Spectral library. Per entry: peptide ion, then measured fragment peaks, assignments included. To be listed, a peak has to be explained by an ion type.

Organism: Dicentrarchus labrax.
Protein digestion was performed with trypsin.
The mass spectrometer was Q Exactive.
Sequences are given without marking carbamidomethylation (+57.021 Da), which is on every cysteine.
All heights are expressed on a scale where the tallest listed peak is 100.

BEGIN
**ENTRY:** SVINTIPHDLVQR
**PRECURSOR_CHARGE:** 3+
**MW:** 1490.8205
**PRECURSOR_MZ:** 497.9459
110.072 ... 12 (immonium H)
159.113 ... 100 (a2)
169.097 ... 21 (b2-H2O)
175.119 ... 16 (y1)
187.107 ... 23 (b2)
311.171 ... 22 (internal-INT-H2O)
329.182 ... 19 (internal-INT)
350.145 ... 4 (internal-PHD)
384.211 ... 9 (y6²⁺)
432.738 ... 24 (y7²⁺)
515.329 ... 15 (y4)
630.356 ... 15 (y5)
767.414 ... 9 (y6)
847.441 ... 3 (y7-NH3)
864.467 ... 94 (y7)
977.550 ... 3 (y8)
END
Assignment confidence: very high

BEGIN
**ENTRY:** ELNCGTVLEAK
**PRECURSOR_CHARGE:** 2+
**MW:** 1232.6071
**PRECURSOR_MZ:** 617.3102
86.097 ... 40 (immonium L/I)
87.056 ... 31 (immonium N)
102.055 ... 16 (a1)
129.102 ... 85 (y1-H2O)
130.086 ... 25 (y1-NH3)
133.043 ... 10 (immonium C(cam))
147.113 ... 37 (y1)
200.139 ... 15 (y2-H2O)
201.123 ... 9 (y2-NH3)
215.139 ... 100 (a2)
218.150 ... 50 (y2)
225.123 ... 23 (b2-H2O)
243.134 ... 23 (b2)
301.096 ... 6 (internal-CGT-H2O)
319.107 ... 7 (internal-CGT)
329.181 ... 28 (a3)
339.166 ... 31 (b3-H2O)
347.192 ... 24 (y3)
460.276 ... 47 (y4)
499.196 ... 8 (b4-H2O)
559.345 ... 21 (y5)
660.392 ... 17 (y6)
717.412 ... 57 (y7)
877.443 ... 25 (y8)
991.485 ... 19 (y9)
END
Assignment confidence: very high

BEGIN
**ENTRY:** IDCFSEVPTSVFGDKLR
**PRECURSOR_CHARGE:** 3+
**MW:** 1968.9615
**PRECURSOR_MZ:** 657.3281
175.119 ... 21 (y1)
201.123 ... 32 (a2)
229.118 ... 22 (b2)
268.129 ... 6 (internal-PTS-H2O)
286.139 ... 6 (internal-PTS)
346.139 ... 11 (internal-FSE-H2O)
364.150 ... 7 (internal-FSE)
368.211 ... 8 (y6²⁺)
389.149 ... 9 (b3)
416.298 ... 17 (y3)
560.312 ... 38 (y10²⁺)
588.346 ... 16 (y5)
609.845 ... 6 (y11²⁺)
718.386 ... 7 (y6-NH3)
735.414 ... 31 (y6)
921.514 ... 21 (y8)
1022.562 ... 14 (y9)
1119.616 ... 100 (y10)
END
Assignment confidence: very high